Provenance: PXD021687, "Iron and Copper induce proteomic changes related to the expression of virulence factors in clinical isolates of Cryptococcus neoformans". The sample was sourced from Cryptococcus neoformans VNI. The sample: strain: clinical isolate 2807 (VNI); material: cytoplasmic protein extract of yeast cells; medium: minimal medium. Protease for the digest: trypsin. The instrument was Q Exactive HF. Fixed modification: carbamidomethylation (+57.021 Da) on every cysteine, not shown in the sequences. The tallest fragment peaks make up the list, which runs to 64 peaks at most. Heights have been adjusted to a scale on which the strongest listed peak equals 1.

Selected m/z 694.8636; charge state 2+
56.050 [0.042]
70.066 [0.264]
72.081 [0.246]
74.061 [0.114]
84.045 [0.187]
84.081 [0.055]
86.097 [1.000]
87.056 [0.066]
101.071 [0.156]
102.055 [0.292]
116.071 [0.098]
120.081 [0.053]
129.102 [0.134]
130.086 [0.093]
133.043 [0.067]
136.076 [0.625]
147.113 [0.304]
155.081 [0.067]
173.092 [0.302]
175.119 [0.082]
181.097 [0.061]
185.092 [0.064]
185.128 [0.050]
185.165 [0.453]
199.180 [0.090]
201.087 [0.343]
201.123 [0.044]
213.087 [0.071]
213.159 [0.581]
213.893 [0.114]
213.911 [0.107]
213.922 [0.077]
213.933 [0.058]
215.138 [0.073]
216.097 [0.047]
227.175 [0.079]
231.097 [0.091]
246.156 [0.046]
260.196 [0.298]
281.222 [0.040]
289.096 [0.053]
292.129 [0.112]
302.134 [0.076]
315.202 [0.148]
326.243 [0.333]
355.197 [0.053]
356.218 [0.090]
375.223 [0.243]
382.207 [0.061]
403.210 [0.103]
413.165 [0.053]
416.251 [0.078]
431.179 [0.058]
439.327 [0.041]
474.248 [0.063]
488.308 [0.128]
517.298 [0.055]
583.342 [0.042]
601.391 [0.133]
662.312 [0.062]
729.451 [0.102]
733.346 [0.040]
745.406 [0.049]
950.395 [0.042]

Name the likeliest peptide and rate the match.
  VIILGCAGMAPMR	high, 99%

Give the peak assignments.
- y(1), 175.12
- y(3), 403.21
- y(4), 474.25
- y(6), 662.31
- y(7), 733.35
- y(9), 950.40
- b(2), 213.16
- b(3), 326.24
- b(4), 439.33
- a(2), 185.17
- int GCA, 289.10
- int MAPM, 431.18
- Imm-P, 70.07
- Imm-V, 72.08
- Imm-L/I, 86.10
- Imm-C(cam), 133.04

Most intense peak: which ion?
The identity of the m/z 86.097 peak is Imm-L/I: the immonium ion of leucine or isoleucine.

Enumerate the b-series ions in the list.
b2, b3 and b4.